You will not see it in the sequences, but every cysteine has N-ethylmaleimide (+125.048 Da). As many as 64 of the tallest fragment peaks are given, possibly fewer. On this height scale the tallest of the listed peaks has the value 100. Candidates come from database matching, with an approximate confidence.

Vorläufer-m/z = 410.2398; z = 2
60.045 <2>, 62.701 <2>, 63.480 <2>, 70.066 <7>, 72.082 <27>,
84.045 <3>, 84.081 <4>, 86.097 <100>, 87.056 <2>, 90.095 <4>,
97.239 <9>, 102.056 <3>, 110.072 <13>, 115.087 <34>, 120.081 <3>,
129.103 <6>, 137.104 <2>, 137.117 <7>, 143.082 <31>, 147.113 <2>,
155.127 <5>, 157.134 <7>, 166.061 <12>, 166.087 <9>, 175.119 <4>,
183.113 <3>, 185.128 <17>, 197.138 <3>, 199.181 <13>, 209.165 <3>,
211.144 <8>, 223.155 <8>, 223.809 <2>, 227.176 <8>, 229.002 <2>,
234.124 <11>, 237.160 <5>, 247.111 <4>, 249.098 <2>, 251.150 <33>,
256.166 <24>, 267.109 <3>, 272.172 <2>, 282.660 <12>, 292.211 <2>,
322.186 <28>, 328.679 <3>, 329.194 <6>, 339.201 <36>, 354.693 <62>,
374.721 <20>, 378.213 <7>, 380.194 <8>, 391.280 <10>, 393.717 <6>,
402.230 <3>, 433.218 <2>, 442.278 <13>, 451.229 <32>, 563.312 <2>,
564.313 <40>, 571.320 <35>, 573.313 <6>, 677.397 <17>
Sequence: AALLEHR(+10) - 0.99
Elemental formula: C29[13C]6H60N8[15N]4O10; Precursor error: +1.5 ppm; Share of listed intensity explained: 56%; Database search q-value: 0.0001; Measured neutral mass: 818.465 Da
Assigned peaks:
60.045 <2> ?, 62.701 <2> ?, 63.480 <2> ?, 70.066 <7> ?, 72.082 <27> ?,
84.045 <3> immonium E-H2O, 84.081 <4> ?, 86.097 <100> immonium L/I, 87.056 <2> ?, 90.095 <4> ?,
97.239 <9> ?, 102.056 <3> immonium E, 110.072 <13> immonium H, 115.087 <34> a2, 120.081 <3> ?,
129.103 <6> ?, 137.104 <2> ?, 137.117 <7> ?, 143.082 <31> b2, 147.113 <2> ?,
155.127 <5> ?, 157.134 <7> ?, 166.061 <12> ?, 166.087 <9> ?, 175.119 <4> ?,
183.113 <3> ?, 185.128 <17> y1, 197.138 <3> ?, 199.181 <13> LL-CO internal, 209.165 <3> ?,
211.144 <8> ?, 223.155 <8> ?, 223.809 <2> ?, 227.176 <8> LL internal, 229.002 <2> ?,
234.124 <11> ?, 237.160 <5> ?, 247.111 <4> ?, 249.098 <2> EH-H2O internal, 251.150 <33> ?,
256.166 <24> b3, 267.109 <3> EH internal, 272.172 <2> ?, 282.660 <12> y4 2+, 292.211 <2> ?,
322.186 <28> y2, 328.679 <3> ?, 329.194 <6> ?, 339.201 <36> y5 2+, 354.693 <62> ?,
374.721 <20> y6 2+, 378.213 <7> ?, 380.194 <8> LEH internal, 391.280 <10> ?, 393.717 <6> ?,
402.230 <3> ?, 433.218 <2> y3-H2O, 442.278 <13> ?, 451.229 <32> y3, 563.312 <2> ?,
564.313 <40> y4, 571.320 <35> ?, 573.313 <6> ?, 677.397 <17> y5

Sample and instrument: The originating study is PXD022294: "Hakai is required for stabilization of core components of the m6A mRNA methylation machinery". Species of origin: Drosophila melanogaster. Sample conditions: strain: S2R+; material: cells; silac mix: Hakai knockdown (heavy) vs lacZ control knockdown (light), forward. The digesting enzyme was trypsin. Run on Q Exactive Plus, fragmented with HCD.